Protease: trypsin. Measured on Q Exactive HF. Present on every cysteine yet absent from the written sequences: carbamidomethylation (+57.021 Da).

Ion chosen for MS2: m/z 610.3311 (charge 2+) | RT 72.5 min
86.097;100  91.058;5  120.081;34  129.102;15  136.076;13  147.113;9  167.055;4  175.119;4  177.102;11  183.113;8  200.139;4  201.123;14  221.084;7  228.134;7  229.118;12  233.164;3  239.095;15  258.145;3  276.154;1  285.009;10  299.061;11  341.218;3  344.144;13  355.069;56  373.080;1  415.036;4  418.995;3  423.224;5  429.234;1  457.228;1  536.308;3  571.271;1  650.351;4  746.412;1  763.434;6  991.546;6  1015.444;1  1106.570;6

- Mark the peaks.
  m/z 86.097: imm(L/I)
m/z 120.081: imm(F)
m/z 129.102: y1-H2O
m/z 147.113: y1
m/z 200.139: internal LN-CO
m/z 201.123: a2
m/z 228.134: internal LN
m/z 229.118: b2
m/z 341.218: internal ILN
m/z 344.144: b3
m/z 429.234: a4
m/z 457.228: b4
m/z 536.308: y4
m/z 650.351: y5
m/z 746.412: y6-NH3
m/z 763.434: y6
m/z 991.546: y8
m/z 1106.570: y9

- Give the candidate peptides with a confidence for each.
  IDDILNEFLK (confidence 0.99)

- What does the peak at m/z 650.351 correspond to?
  The ion y5 accounts for m/z 650.351: the last 5 residues (NEFLK), charge 1+.

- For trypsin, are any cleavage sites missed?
  None were missed.